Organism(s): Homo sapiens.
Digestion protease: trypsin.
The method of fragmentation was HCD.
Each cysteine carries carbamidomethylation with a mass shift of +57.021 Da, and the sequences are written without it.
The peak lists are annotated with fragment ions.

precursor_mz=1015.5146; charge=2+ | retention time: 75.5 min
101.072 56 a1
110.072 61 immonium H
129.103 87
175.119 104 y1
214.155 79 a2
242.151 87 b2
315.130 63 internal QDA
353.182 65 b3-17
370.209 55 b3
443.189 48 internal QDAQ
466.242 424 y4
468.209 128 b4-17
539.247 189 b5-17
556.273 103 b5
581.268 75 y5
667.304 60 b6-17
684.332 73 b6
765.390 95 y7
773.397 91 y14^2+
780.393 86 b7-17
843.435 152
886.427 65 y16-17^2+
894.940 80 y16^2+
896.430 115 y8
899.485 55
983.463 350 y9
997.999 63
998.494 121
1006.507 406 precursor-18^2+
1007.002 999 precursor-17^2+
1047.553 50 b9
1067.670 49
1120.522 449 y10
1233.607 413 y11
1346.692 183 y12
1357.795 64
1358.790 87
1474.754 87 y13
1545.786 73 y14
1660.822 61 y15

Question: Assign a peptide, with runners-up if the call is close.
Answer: QLQDAQILHSMAIDSGFR 99%